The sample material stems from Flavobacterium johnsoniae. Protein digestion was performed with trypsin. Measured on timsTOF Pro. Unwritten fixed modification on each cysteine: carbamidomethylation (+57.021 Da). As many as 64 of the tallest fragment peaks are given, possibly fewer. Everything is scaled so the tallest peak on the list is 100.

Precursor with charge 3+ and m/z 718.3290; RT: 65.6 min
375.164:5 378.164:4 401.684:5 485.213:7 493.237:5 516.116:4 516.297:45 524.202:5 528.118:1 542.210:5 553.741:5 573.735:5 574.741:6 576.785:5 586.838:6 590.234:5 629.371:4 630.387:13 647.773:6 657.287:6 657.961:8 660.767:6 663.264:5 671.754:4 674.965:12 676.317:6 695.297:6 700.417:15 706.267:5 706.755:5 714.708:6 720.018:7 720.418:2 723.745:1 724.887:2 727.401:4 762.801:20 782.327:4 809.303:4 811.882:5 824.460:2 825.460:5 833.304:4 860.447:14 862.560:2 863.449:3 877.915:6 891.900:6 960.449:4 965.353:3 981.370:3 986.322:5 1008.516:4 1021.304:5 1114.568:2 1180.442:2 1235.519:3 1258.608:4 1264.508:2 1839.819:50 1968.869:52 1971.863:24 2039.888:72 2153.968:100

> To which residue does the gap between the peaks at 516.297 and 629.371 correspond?
Spacing 113.074 -> leucine or isoleucine (L/I), residue mass 113.084.

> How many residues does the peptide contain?
Number of residues: 18.

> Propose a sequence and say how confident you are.
IAEGCDRPCSFCAIPLMR
Match confidence: 99%
Not ruled out: none close

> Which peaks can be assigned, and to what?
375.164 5 ?
378.164 4 ?
401.684 5 b7^2+
485.213 7 ?
493.237 5 ?
516.116 4 ?
516.297 45 y4
524.202 5 ?
528.118 1 ?
542.210 5 ?
553.741 5 ?
573.735 5 b10^2+
574.741 6 ?
576.785 5 ?
586.838 6 ?
590.234 5 ?
629.371 4 y5
630.387 13 ?
647.773 6 ?
657.287 6 ?
657.961 8 ?
660.767 6 ?
663.264 5 ?
671.754 4 ?
674.965 12 ?
676.317 6 y11^2+
695.297 6 ?
700.417 15 y6
706.267 5 ?
706.755 5 ?
714.708 6 ?
720.018 7 ?
720.418 2 ?
723.745 1 ?
724.887 2 ?
727.401 4 ?
762.801 20 b13^2+
782.327 4 ?
809.303 4 ?
811.882 5 y13^2+
824.460 2 ?
825.460 5 ?
833.304 4 ?
860.447 14 y7
862.560 2 ?
863.449 3 ?
877.915 6 ?
891.900 6 y14^2+
960.449 4 ?
965.353 3 ?
981.370 3 ?
986.322 5 ?
1008.516 4 ?
1021.304 5 ?
1114.568 2 ?
1180.442 2 ?
1235.519 3 ?
1258.608 4 ?
1264.508 2 ?
1839.819 50 y15
1968.869 52 y16
1971.863 24 ?
2039.888 72 y17
2153.968 100 ?

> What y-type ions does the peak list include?
y4, y5, y6, y7, y11, y13, y14, y15, y16 and y17.

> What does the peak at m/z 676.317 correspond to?
m/z 676.317 is y11^2+: the last 11 residues (PCSFCAIPLMR), charge 2+.